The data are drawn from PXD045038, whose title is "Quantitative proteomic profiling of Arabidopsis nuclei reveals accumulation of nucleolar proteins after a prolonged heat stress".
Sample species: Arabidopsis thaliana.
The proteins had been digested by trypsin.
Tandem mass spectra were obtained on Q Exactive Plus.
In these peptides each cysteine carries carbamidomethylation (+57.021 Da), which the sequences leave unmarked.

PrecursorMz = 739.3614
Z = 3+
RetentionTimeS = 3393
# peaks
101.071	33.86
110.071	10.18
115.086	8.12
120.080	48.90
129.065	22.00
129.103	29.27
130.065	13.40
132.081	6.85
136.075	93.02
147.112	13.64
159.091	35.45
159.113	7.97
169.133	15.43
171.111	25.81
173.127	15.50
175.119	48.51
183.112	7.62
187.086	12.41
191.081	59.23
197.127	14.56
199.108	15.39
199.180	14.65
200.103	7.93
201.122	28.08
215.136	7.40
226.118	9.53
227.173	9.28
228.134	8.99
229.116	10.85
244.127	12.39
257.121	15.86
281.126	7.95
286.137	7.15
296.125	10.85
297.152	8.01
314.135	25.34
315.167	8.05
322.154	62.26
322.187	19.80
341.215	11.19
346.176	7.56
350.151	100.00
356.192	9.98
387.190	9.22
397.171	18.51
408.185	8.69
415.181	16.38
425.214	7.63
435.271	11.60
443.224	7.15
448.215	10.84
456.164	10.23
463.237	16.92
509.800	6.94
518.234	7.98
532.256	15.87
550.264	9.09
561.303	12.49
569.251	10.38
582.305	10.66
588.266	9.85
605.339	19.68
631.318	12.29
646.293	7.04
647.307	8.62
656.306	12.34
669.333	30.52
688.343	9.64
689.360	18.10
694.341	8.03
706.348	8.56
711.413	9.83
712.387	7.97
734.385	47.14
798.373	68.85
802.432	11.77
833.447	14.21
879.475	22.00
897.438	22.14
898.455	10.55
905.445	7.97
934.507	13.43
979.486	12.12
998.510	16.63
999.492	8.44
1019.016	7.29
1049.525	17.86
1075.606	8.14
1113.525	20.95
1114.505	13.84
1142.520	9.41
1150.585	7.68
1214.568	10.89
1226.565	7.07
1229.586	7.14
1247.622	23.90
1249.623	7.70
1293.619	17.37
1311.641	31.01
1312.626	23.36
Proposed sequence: YWLSVGAQPTDTVESM[+15.9949]LFR
Confidence: 99%
Next best: nothing close
Modified residues: oxidation on M16 | Calculated monoisotopic mass: 2215.0620 Da | Mass error: +0.2 ppm | Intensity explained: 65%
Fragment assignments:
y(1)	175.12
y(2)	322.19
y(3)	435.27
y(4)	582.31
y(5)	669.33
y(6)	798.37
y(7)	897.44
y(8)	998.51
y(9)	1113.53
y(10)	1214.57
y(11)	1311.64
y(11) 2+	656.31
b(2)	350.15
b(3)	463.24
b(4)	550.26
b(6)	706.35
b(8)	905.45
y(5)-CH4SO	605.34
y(6)-CH4SO	734.39
y(7)-CH4SO	833.45
y(9)-CH4SO	1049.53
y(11)-CH4SO	1247.62
y(11)-H2O	1293.62
y(11)-H2O 2+	647.31
b(4)-H2O	532.26
b(5)-H2O	631.32
b(6)-H2O	688.34
a(2)	322.15
GA internal	129.07
PT-CO internal	171.11
LS-CO internal	173.13
LS-H2O internal	183.11
PT internal	199.11
AQ internal	200.10
LS internal	201.12
QP internal	226.12
VGA internal	228.13
VE internal	229.12
SVG internal	244.13
PTD-H2O internal	296.13
AQP internal	297.15
PTD internal	314.14
SVGA internal	315.17
VGAQ internal	356.19
PTDT internal	415.18
imm Q	101.07
imm F	120.08
imm Y	136.08
imm W	159.09